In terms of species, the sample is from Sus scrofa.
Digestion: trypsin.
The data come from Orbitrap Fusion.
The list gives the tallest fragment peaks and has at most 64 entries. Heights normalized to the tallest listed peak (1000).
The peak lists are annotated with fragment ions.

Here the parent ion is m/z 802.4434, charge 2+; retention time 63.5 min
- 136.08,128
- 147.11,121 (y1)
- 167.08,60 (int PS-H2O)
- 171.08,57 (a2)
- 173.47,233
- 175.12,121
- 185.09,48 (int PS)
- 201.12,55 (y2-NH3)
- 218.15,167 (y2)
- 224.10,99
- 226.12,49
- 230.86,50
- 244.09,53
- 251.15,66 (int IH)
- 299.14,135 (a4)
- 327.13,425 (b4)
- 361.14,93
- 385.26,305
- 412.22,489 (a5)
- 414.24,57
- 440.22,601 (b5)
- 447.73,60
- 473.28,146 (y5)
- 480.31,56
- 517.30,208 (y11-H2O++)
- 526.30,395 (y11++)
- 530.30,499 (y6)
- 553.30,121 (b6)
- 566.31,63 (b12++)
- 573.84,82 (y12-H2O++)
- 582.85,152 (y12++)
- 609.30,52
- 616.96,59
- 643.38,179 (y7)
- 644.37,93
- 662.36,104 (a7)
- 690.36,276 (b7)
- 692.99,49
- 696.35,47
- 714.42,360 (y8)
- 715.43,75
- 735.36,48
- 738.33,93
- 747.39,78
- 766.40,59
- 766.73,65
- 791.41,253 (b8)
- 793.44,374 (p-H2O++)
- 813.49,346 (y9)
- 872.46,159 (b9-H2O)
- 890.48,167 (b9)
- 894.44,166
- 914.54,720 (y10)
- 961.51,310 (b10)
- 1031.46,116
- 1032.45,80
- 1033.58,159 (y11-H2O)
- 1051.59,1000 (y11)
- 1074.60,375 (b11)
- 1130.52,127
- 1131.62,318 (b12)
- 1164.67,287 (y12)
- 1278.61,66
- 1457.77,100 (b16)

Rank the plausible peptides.
(pyro)-QSGAIIHTVALGPSAAK, 0.99

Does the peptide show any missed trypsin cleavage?
None present.

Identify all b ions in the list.
b4, b5, b6, b7, b8, b9, b10, b11, b12 and b16.

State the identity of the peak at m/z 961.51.
Identity of m/z 961.51: b10 - the first 10 residues (QSGAIIHTVA), charge 1+.

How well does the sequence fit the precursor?
The mass error is -0.4 ppm, as the calculated m/z is 802.4438.